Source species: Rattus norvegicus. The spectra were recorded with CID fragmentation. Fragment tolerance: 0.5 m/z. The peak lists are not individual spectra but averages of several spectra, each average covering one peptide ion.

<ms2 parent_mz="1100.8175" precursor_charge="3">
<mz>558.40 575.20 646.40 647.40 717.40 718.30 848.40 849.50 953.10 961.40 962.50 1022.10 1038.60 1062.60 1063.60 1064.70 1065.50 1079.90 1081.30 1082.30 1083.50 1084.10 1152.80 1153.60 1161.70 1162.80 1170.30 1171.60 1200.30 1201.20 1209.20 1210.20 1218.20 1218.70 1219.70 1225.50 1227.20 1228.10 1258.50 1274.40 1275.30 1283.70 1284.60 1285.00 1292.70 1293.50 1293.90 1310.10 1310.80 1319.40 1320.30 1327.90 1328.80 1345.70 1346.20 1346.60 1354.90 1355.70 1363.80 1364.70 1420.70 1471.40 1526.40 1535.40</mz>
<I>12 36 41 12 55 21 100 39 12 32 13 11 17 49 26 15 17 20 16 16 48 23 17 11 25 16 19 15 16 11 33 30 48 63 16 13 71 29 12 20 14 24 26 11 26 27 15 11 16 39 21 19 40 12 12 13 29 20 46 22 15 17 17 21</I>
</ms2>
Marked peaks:
m/z 575.20: y5+
m/z 646.40: y6+
m/z 717.40: y7+
m/z 961.40: y9+
m/z 1062.60: y10+
m/z 1225.50: y11+
m/z 1022.10: y19++
m/z 1258.50: b12+
m/z 1345.70: b13+
m/z 953.10: b18++
m/z 1038.60: b20++
m/z 1292.70: b24++
m/z 1363.80: b26++
m/z 1420.70: b27++
m/z 1471.40: b28++
m/z 1535.40: b29++
m/z 1161.70: b22-H2O++
m/z 1526.40: b29-H2O++
m/z 848.40: y8+ or b8+
m/z 1218.20: b23-H2O++ or y23-H2O++
m/z 1227.20: y23++ or b23++
m/z 1283.70: y24++ or b24-H2O++
m/z 647.40: y6+ isotope
m/z 718.30: y7+ isotope
m/z 962.50: y9+ isotope
m/z 1063.60: y10+ isotope
Rank 1: DVDGTC[Carbamidomethyl]SLHTTASTLDDDGNYTIMAANTQGR
ID confidence: 0.99
Close rivals: none
Elemental formula: C132H210N40O55S2 | Calculated mass: 3299.4307 Da | Share of listed intensity explained: 48% | Bond coverage: 12 of 30 | Protein match: Palladin (Palld, P0C5E3) | Species: Rattus norvegicus | Order not shown by the fragments: D1-A12, T14-D18, G19-N20, I23-M24, G30-R31